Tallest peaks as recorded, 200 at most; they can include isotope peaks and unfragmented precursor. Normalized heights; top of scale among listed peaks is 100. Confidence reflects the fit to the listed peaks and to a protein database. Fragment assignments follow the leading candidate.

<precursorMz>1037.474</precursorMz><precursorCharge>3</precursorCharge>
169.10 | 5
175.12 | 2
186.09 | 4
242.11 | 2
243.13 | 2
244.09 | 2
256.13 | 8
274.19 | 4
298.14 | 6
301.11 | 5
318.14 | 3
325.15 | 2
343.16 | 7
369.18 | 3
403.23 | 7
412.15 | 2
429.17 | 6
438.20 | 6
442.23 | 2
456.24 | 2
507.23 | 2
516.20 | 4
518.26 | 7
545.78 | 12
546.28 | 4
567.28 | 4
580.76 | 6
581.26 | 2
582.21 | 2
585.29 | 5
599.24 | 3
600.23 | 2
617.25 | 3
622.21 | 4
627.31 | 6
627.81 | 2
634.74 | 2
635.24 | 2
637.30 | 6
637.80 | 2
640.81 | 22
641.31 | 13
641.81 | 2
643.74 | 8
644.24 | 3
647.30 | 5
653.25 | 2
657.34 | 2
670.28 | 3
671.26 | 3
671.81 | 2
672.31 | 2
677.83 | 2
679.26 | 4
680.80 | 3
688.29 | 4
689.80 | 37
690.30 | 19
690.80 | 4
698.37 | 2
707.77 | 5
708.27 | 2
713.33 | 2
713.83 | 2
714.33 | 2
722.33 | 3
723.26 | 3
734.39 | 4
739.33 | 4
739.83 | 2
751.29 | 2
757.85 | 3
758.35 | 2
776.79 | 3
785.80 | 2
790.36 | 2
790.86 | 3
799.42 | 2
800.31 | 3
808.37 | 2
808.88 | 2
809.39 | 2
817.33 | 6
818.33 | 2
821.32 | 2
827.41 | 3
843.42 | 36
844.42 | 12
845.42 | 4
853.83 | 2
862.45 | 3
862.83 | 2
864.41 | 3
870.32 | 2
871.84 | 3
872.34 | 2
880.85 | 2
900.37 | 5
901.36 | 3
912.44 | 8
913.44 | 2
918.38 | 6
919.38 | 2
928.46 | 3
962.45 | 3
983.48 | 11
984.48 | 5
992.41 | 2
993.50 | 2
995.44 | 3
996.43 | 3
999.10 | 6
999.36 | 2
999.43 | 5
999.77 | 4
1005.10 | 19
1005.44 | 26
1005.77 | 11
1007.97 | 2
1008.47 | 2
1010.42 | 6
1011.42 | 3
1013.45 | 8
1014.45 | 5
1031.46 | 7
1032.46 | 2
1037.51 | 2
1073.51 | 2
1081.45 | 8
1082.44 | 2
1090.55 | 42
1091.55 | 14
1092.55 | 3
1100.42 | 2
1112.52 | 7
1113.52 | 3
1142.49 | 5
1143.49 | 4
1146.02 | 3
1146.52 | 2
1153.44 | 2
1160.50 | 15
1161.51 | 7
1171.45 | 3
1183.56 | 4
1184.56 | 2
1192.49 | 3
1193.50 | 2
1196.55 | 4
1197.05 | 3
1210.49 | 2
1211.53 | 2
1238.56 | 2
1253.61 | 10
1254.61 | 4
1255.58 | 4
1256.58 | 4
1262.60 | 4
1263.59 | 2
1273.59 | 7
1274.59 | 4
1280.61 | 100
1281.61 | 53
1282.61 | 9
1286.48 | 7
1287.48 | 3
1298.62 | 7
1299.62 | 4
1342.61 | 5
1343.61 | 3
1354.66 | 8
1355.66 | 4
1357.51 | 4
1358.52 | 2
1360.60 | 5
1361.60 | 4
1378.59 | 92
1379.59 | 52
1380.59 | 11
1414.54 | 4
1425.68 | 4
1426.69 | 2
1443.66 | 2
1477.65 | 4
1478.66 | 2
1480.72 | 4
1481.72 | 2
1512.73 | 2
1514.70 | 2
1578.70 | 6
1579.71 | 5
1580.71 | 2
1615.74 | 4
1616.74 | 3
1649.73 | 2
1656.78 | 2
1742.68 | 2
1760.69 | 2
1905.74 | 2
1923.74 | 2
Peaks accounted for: 169.10 int PA, 175.12 y1, 186.09 b2, 243.13 int IE, 244.09 int DQ, 274.19 y2, 298.14 int PAE, 301.11 b3, 369.18 int PAEA, 403.23 y3, 412.15 b4-NH3, 429.17 b4, 516.20 b5, 518.26 y4, 599.24 b6-H2O, 600.23 b6-NH3, 617.25 b6, 640.81 y12-H3PO4++, 641.31 y12-H3PO4++ M+1, 641.81 y12-H3PO4++ M+2, 647.30 y5, 670.28 b7-H2O, 671.26 b7-NH3, 688.29 b7, 689.80 y12++, 690.30 y12++ M+1, 690.80 y12++ M+2, 739.33 y13++, 739.83 y13++ M+1, 800.31 b8-NH3, 817.33 b8, 818.33 b8 M+1, 843.42 y7, 844.42 y7 M+1, 845.42 y7 M+2, 900.37 b9-H2O, 901.36 b9-H2O M+1, 912.44 y8-H3PO4, 913.44 y8-H3PO4 M+1, 918.38 b9, 919.38 b9 M+1, 983.48 y9-H3PO4, 984.48 y9-H3PO4 M+1, 992.41 y8-H2O, 1010.42 y8, 1011.42 y8 M+1, 1013.45 b10-H2O, 1014.45 b10-H2O M+1, 1031.46 b10, 1032.46 b10 M+1, 1081.45 y9, 1082.44 y9 M+1, 1112.52 y10-H3PO4, 1113.52 y10-H3PO4 M+1, 1142.49 b11-H2O, 1143.49 b11-H2O M+1, 1160.50 b11, 1161.51 b11 M+1, 1183.56 y11-H3PO4, 1184.56 y11-H3PO4 M+1, 1192.49 y10-H2O, 1193.50 y10-H2O M+1, 1210.49 y10, 1238.56 y23-H2O++, 1255.58 b12-H2O, 1256.58 b12-H2O M+1, 1273.59 b12, 1274.59 b12 M+1, 1280.61 y12-H3PO4, 1281.61 y12-H3PO4 M+1, 1282.61 y12-H3PO4 M+2, 1342.61 b13-H2O, 1343.61 b13-H2O M+1, 1378.59 y12, 1379.59 y12 M+1, 1380.59 y12 M+2, 1443.66 b14-H2O, 1477.65 y13, 1478.66 y13 M+1, 1480.72 y14-H3PO4, 1481.72 y14-H3PO4 M+1, 1514.70 b15-H2O, 1578.70 y14, 1579.71 y14 M+1, 1580.71 y14 M+2, 1615.74 b16-H2O, 1616.74 b16-H2O M+1, 1649.73 y15
Suggested sequence: ANDQSTAETIELSTATVPAEAS[Phospho]PVEDEVR
Match probability: 99%
Modified residues: phosphorylation on S22 | Calculated mass: 3109.3976 Da | Matched intensity: 63% | Cleavages seen: 24 of 28 | Order not shown by the fragments: A1-N2, S13-T14, P18-A19, P23-V24

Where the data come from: The study's record names Saccharomyces cerevisiae and Homo sapiens. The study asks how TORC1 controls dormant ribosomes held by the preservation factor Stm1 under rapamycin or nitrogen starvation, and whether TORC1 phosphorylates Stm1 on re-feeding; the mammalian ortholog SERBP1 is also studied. The sample: extract: phosphopeptides (Fe(III)-IMAC enrichment). Instrument of acquisition: Orbitrap Fusion Lumos.